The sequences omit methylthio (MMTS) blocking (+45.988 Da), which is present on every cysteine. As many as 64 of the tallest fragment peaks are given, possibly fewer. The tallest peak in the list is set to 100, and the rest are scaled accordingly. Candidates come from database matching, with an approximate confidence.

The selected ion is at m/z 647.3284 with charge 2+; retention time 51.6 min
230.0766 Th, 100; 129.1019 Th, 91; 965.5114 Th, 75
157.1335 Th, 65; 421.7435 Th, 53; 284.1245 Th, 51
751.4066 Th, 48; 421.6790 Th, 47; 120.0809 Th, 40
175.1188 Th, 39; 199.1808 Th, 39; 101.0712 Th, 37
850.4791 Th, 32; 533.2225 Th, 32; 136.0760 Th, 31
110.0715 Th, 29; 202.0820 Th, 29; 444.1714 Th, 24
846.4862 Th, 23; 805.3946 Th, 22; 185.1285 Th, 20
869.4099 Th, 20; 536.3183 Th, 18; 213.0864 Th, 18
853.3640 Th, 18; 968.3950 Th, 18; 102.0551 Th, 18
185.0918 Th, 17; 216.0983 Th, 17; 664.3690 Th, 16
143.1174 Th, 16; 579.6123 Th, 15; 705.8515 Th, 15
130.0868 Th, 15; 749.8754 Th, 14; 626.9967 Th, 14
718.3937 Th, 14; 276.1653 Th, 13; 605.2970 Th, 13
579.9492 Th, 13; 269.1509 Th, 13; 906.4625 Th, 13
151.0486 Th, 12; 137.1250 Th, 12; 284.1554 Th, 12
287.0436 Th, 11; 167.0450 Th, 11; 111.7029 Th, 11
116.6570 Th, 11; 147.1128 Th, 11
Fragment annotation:
101.0712	imm Q
120.0809	imm F
175.1188	y1
202.0820	a2
230.0766	b2
276.1653	y2
444.1714	b4
536.3183	y4
664.3690	y5
751.4066	y6
850.4791	y7
965.5114	y8
Rank 1: DNVDVSQFLTR (prob. 99%)
Modified residues: none
Matched intensity: 35%
Cleavages seen: 8 of 10
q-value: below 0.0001
From protein: LOW QUALITY PROTEIN: uncharacterized protein LOC103520694 (LOC103520694, A0A3Q0JK34)
Precursor neutral mass: 1292.642 Da

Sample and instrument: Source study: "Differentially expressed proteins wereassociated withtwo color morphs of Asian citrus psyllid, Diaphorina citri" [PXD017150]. Origin (species): Diaphorina citri. The protease used was trypsin. Spectra were acquired on Q Exactive.